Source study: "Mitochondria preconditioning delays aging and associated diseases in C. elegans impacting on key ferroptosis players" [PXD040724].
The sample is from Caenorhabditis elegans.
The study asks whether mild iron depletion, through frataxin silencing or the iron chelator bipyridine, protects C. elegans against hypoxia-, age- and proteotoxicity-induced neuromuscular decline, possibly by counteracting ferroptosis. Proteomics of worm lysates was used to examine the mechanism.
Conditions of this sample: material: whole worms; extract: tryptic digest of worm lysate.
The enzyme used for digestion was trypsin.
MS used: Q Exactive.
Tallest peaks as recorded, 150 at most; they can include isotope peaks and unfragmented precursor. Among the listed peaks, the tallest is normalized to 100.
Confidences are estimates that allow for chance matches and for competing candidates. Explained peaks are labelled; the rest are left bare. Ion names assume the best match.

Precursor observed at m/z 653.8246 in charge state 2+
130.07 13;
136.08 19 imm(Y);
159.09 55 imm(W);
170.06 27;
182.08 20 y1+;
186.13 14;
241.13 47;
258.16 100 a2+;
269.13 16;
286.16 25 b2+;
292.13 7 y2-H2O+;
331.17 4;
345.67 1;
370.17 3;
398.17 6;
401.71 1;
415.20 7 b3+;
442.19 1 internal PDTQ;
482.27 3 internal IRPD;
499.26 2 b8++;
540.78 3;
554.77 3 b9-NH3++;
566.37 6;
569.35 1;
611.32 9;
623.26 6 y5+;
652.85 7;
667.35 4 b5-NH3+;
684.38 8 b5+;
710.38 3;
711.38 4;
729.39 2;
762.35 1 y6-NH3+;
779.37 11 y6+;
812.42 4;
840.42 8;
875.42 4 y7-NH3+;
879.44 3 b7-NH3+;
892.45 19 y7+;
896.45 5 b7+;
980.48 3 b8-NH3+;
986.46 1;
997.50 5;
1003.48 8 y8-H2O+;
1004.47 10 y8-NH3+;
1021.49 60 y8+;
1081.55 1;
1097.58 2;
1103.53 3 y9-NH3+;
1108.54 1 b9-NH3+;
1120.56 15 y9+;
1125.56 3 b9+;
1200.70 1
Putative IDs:
1. WVEIRPDTQY (confidence 99%)
Modified residues: none | Theoretical neutral mass: 1305.6354 Da | Backbone bonds with an ion: 8 of 9 | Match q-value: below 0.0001 | Measured neutral mass: 1305.635 Da